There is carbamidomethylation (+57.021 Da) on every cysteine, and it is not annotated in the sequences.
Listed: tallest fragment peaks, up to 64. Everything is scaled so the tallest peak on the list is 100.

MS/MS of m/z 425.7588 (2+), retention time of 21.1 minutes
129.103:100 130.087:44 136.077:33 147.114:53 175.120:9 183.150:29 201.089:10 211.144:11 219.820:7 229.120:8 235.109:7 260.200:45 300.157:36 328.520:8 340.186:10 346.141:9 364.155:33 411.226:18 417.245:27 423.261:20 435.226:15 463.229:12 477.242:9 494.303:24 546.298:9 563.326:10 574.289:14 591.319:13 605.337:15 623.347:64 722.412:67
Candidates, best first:
1. KVEAYLK (prob. 0.99)
Elemental formula: C40H67N9O11
Calculated mass: 849.4960 Da
Cleavages seen: 6 of 6
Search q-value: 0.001
Measured neutral mass: 849.503 Da
Peaks accounted for:
- 147.11: y1
- 260.20: y2
- 423.26: y3
- 494.30: y4
- 623.35: y5
- 722.41: y6
- 591.32: b5
- 129.10: y1-H2O
- 130.09: y1-NH3
- 605.34: y5-H2O
- 211.14: b2-NH3
- 340.19: b3-NH3
- 411.23: b4-NH3
- 574.29: b5-NH3
- 563.33: a5
- 417.25: precursor-NH3^2
- 201.09: int(EA)
- 229.12: int(VE)
- 235.11: int(AY)
- 300.16: int(VEA)
- 346.14: int(EAY-H2O)
- 364.16: int(EAY)
- 477.24: int(EAYL)
- 136.08: Imm-Y

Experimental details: Proteins were proteolysed with trypsin. Fragmentation was carried out by HCD, with Orbitrap Fusion Lumos as the instrument.